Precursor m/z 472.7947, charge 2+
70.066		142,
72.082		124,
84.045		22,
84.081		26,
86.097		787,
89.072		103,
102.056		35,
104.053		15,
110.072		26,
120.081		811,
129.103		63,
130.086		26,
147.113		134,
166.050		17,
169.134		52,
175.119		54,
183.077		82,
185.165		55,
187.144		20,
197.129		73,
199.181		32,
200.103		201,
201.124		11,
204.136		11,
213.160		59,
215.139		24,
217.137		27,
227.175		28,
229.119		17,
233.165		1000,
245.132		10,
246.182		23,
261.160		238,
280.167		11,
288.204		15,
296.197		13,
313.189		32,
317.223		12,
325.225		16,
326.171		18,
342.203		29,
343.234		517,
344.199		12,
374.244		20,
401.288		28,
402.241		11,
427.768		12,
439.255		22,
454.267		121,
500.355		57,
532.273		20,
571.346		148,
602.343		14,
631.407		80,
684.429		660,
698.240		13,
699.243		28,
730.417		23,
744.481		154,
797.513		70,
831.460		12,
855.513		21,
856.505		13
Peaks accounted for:
147.113  y1 +K
246.182  y2 +V
343.234  y3 +P
571.346  y5 +VE
684.429  y6 +L
797.513  y7 +I
261.160  b2 +FI
374.244  b3 +L
129.103  y1-H2O
130.086  y1-NH3
325.225  y3-H2O
454.267  y4-H2O
233.165  a2
169.134  int(PV-CO)
185.165  int(LV-CO)
197.129  int(PV)
199.181  int(IL-CO)
201.124  int(VE-CO)
213.160  int(LV)
227.175  int(IL)
229.119  int(VE)
326.171  int(VEP)
342.203  int(LVE)
439.255  int(LVEP)
70.066  imm. P
72.082  imm. V
84.045  imm. E-H2O
84.081  imm. K-NH3
86.097  imm. L/I
102.056  imm. E
120.081  imm. F
Interpretation: FILVEPVK
Probability correct: 99%
Mods: none
Formula: C47H77N9O11
Calculated mass: 943.5743 Da
Cleavages seen: 6 of 7
Observed mass: 943.575 Da
Residues whose order the peaks leave open: V4-E5
Apparently also in the isolation window: AQLMVIIR, 2+, precursor 472.29. Ions: y1 175.119, b2 200.103, y2 288.204, b3 313.189, y3 401.288, y4 500.355, y6 744.481

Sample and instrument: The sample is from Photorhabdus laumondii. Peptides were generated by digestion with trypsin. Data acquired on Q Exactive.